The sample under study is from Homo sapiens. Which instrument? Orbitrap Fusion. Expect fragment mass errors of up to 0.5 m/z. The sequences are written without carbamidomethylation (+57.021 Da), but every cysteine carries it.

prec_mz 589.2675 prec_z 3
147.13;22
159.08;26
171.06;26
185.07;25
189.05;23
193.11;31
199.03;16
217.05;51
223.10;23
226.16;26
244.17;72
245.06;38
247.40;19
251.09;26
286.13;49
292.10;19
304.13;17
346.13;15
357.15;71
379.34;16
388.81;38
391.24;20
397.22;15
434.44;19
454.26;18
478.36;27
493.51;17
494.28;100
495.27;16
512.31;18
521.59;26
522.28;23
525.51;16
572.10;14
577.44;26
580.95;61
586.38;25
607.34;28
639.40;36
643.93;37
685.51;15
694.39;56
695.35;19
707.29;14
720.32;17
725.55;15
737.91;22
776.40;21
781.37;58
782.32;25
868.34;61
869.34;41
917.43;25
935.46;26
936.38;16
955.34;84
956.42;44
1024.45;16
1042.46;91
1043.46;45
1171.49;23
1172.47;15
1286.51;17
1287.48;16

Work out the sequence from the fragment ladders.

The uncharged mass of the precursor at m/z 589.2675 (3+) is 1764.781 Da.

Series: y; read from: C-terminus; start: water plus a proton (19.018):
y 185.07: +166.05 = a gap of unknown composition
y 286.13: +101.06 = T
y 357.15: +71.02 = A
y 494.28: +137.13 = H
y 607.34: +113.06 = L/I
y 694.39: +87.05 = S
y 781.37: +86.98 = S
y 868.34: +86.97 = S
y 955.34: +87.00 = S
y 1042.46: +87.12 = S
y 1171.49: +129.03 = E
y 1286.51: +115.02 = D
Whole peptide (MH+) minus the last y ion: 479.28 = a gap of unknown composition

Combined: <479.28>DESSSSSLHAT<166.05>. These steps give only the mass of each gap. I and L are not distinguished.

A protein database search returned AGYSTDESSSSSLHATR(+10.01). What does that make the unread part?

The gap of 479.28 is AGYST, calculated 479.202.
The gap of 166.05 is R(+10.01), calculated 166.109.
Whole peptide: calculated 1764.779 Da, measured 1764.781.

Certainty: very strong
Assignments: y1 (185.07), y2 (286.13), b3 (292.10), y5^2 (304.13), y3 (357.15), y7^2 or y11^3 (391.24), b8-18^2 (397.22), y9^2 (478.36), y4 (494.28), y4 isotope (495.27), y10^2 (521.59), y11^2 (586.38), y5 (607.34), y12^2 (643.93), y6 (694.39), y6 isotope (695.35), y14^2 (737.91), y7 (781.37), y7 isotope (782.32), y8 (868.34), y8 isotope (869.34), y9 (955.34), y9 isotope (956.42), y10-18 (1024.45), y10 (1042.46), y10 isotope (1043.46), y11 (1171.49), y11 isotope (1172.47), y12 (1286.51), y12 isotope (1287.48)